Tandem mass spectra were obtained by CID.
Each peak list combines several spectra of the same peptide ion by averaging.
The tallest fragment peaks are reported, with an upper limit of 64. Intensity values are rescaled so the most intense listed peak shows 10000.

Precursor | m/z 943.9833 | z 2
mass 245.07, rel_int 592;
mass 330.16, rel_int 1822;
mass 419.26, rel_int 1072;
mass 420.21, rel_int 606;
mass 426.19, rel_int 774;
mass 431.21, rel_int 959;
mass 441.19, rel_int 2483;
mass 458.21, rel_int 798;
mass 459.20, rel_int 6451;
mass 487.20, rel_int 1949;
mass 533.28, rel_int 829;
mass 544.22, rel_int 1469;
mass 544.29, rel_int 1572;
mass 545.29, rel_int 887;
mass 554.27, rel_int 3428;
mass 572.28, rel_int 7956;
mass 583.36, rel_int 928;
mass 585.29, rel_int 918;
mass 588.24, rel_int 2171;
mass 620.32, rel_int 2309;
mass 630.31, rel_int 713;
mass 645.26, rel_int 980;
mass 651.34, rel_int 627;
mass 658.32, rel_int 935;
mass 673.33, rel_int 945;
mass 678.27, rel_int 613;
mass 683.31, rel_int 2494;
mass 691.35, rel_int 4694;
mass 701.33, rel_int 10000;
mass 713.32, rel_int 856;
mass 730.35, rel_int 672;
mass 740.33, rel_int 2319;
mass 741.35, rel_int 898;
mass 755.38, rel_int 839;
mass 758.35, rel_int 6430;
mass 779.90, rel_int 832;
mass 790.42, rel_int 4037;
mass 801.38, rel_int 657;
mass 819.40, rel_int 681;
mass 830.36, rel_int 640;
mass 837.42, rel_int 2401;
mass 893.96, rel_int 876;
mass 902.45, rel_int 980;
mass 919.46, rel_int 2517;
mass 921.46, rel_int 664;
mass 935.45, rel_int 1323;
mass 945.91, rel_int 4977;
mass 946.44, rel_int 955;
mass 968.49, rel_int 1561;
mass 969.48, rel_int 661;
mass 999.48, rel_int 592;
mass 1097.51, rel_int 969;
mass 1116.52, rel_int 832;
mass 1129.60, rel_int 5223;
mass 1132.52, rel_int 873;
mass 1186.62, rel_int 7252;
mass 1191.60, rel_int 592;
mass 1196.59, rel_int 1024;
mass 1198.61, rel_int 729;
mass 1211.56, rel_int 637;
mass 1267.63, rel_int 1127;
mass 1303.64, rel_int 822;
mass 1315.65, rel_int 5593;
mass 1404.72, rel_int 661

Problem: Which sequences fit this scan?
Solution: TLDEIEGPLEVASDGTLK
Estimated probability: 0.99

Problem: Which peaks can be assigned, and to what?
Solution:
245.07 int DE
330.16 b3
431.21 a4
441.19 b4-18
459.20 b4
487.20 int DEIE
533.28 y5
544.29 a5
545.29 a5 13C
554.27 b5-18
572.28 b5
585.29 y12-17(2+)
620.32 y6
658.32 y13(2+)
673.33 y7-18
683.31 b6-18
691.35 y7
701.33 b6
730.35 a7
740.33 b7-18
741.35 b7-18 13C
758.35 b7
790.42 y8
902.45 y9-17
919.46 y9
935.45 parent-17(2+)
968.49 b9
1097.51 b10
1129.60 y11
1186.62 y12
1196.59 b11
1267.63 b12
1315.65 y13

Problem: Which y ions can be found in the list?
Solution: y5, y6, y7, y8, y9, y11, y12 and y13.

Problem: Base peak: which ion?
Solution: The signal at m/z 701.33 corresponds to b6, namely the first 6 residues (TLDEIE), charge 1+.